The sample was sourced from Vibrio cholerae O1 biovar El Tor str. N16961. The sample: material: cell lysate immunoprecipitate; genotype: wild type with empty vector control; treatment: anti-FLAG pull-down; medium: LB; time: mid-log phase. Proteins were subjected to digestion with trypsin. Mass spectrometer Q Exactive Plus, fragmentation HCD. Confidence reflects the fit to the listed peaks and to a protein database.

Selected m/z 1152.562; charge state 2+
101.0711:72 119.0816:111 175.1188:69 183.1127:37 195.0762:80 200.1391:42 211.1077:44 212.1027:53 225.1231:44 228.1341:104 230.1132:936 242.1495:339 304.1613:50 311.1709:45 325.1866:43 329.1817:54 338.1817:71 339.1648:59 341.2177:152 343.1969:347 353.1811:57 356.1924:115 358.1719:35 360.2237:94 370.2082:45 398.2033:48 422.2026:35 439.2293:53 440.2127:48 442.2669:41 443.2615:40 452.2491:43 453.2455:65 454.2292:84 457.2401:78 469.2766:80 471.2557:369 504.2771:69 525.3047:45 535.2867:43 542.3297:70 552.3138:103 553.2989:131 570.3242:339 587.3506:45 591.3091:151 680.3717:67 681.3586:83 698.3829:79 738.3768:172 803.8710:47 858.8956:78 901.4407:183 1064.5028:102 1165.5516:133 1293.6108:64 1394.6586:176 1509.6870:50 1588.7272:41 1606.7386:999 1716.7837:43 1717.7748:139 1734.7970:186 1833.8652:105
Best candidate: TQIQVQPDTQTYYFSSIER - 0.99
PTMs: none; Molecular formula: C102H154N26O35; Explained intensity: 85%; Cleavages seen: 16 of 18; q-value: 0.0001; Taxon: Vibrio cholerae; Order not shown by the fragments: T1-Q2, S16-I17
Fragment ions:
- 175.1188: y1+
- 304.1613: y2+
- 504.2771: y4+
- 591.3091: y5+
- 738.3768: y6+
- 901.4407: y7+
- 1064.5028: y8+
- 1165.5516: y9+
- 1293.6108: y10+
- 1394.6586: y11+
- 1509.6870: y12+
- 1606.7386: y13+
- 803.8710: y13++
- 1734.7970: y14+
- 1833.8652: y15+
- 230.1132: b2+
- 343.1969: b3+
- 471.2557: b4+
- 570.3242: b5+
- 698.3829: b6+
- 1588.7272: y13-H2O+
- 1716.7837: y14-H2O+
- 1717.7748: y14-NH3+
- 858.8956: y14-H2O++
- 212.1027: b2-H2O+
- 325.1866: b3-H2O+
- 453.2455: b4-H2O+
- 454.2292: b4-NH3+
- 552.3138: b5-H2O+
- 553.2989: b5-NH3+
- 680.3717: b6-H2O+
- 681.3586: b6-NH3+
- 443.2615: a4+
- 542.3297: a5+
- 200.1391: internal QV-CO
- 228.1341: internal QV
- 242.1495: internal QI
- 341.2177: internal IQV
- 356.1924: internal QVQ
- 370.2082: internal QIQ
- 440.2127: internal VQPD
- 469.2766: internal QIQV
- 101.0711: imm. Q